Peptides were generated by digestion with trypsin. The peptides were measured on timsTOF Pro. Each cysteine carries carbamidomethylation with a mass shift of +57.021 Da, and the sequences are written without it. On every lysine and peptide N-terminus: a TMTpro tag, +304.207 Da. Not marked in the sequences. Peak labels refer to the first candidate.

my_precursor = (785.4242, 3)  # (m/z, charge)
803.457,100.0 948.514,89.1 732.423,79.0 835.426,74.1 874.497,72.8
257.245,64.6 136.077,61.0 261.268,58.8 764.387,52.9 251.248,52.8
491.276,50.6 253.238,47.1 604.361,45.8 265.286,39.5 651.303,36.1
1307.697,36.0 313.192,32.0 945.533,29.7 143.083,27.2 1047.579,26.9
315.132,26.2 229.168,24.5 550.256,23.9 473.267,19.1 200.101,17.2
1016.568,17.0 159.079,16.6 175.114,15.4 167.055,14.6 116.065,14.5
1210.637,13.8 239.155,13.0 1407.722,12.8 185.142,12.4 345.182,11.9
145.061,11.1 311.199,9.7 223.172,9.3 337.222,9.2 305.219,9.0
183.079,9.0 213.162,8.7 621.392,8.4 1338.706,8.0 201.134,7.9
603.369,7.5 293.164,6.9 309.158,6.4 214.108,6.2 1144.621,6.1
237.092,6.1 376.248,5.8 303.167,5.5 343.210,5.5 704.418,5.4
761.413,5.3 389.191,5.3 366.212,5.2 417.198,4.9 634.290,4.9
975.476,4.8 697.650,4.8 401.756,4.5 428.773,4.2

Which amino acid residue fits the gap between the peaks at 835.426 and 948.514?
For a gap of 113.088, the match is leucine or isoleucine (L/I), with residue mass 113.084.

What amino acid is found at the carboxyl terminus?
Arginine, i.e. R.

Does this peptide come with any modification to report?
No.

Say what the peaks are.
imm. Y = 136.077, internal AA = 143.083, internal GS = 145.061, internal QA = 200.101, b1 = 376.248, b2-H2O = 473.267, b2 = 491.276, y6 = 550.256, b3 = 604.361, y7-NH3 = 634.290, y7 = 651.303, b4 = 732.423, y8 = 764.387, b5 = 803.457, y9 = 835.426, b6 = 874.497, b7 = 945.533, y10 = 948.514, b8 = 1016.568, y11 = 1047.579, b9 = 1144.621, y12 = 1210.637, b10 = 1307.697, y13 = 1338.706

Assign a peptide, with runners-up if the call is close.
{"ADLQAAAAQYVLALTGSSSGR": "99%"}

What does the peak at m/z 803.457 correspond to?
The ion b5 accounts for m/z 803.457: the first 5 residues (ADLQA), charge 1+.

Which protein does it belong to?
Protein HGH1 homolog (Hgh1, A0A3L7I2W2), residues 40 to 60 (not unique: other genes encoding it, 1).

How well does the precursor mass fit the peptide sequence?
Theoretical m/z 785.4260; mass error -2.3 ppm.

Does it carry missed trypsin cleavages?
Missed sites: 0.